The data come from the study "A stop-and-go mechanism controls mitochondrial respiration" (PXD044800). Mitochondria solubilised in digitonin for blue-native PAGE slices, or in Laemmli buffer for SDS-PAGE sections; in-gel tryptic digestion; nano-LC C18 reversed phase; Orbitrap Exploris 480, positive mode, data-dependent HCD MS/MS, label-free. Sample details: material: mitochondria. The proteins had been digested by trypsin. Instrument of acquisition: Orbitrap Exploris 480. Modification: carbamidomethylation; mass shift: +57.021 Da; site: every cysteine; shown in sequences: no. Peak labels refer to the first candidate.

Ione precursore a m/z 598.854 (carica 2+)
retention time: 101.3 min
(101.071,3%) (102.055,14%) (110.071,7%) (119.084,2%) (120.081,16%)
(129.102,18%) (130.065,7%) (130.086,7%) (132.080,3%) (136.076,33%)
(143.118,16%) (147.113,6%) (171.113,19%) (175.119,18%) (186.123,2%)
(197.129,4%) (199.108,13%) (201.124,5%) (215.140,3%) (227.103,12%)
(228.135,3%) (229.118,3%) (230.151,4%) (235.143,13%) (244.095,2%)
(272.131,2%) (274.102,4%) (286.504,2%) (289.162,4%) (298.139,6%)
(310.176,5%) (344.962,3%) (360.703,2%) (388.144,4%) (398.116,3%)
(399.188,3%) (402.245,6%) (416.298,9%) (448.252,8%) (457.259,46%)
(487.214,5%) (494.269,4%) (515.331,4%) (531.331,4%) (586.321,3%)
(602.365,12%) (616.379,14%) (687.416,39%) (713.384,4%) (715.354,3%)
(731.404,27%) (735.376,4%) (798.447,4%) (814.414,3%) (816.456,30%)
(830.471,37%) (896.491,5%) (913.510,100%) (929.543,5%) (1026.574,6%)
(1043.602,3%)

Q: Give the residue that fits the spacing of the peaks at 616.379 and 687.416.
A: The step is 71.037; alanine (A) has residue mass 71.037 and matches it.

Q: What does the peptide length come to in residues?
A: Residue count: 11.

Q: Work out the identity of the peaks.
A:
ion	m/z
y1 +R	175.119
y2 +N	289.162
y3 +I	402.245
y4 +I	515.331
y5 +T	616.379
y6 +A	687.416
y7 +E	816.456
y8 +P	913.510
y8++	457.259
b2 +GI	171.113
y7-H2O	798.447
y8-NH3	896.491
y8-H2O++	448.252
a2	143.118
int. TI-H2O	197.129
int. PE-CO	199.108
int. TI	215.140
int. PE	227.103
int. IN	228.135
int. PEA	298.139
int. PEAT	399.188
immonium E	102.055

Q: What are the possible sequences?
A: GILPEATIINR (confidence 99%)

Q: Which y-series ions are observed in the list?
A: y1, y2, y3, y4, y5, y6, y7 and y8.